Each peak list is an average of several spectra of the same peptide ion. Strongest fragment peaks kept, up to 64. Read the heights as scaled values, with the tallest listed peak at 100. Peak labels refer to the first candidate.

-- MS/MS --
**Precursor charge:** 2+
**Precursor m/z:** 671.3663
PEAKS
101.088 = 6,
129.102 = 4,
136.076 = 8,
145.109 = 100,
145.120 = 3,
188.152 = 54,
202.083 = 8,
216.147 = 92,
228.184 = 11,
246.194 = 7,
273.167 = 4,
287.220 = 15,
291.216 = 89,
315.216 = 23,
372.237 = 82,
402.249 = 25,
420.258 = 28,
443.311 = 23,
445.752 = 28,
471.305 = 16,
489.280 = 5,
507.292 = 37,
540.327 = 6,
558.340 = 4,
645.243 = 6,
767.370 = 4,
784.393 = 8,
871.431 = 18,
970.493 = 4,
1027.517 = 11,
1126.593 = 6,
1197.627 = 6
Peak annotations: {"y1": 291.22, "y2": 420.26, "y3": 507.29, "y5": 784.39, "y6": 871.43, "y7": 970.49, "y8": 1027.52, "y9": 1126.59, "b1": 216.15, "b2": 315.22, "b3": 372.24, "b4": 471.31, "b5": 558.34, "y2-H2O": 402.25, "y3-H2O": 489.28, "y5-NH3": 767.37, "b5-H2O": 540.33, "a1": 188.15, "a2": 287.22, "a4": 443.31, "int. SN": 202.08, "immonium Y": 136.08, "cleaved tag": 145.11}
ID: (+144.10)-AVGVSNYSEK(+144.10) (confidence 99%)
Modifications: an iTRAQ 4-plex tag on the N-terminus and an iTRAQ 4-plex tag on K10; Elemental formula: C53[13C]6H96N14[15N]2O19; Intensity explained: 90%; Cleavages seen: 8 of 9

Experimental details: The sample derives from Arabidopsis thaliana. Ion dissociation was performed by HCD.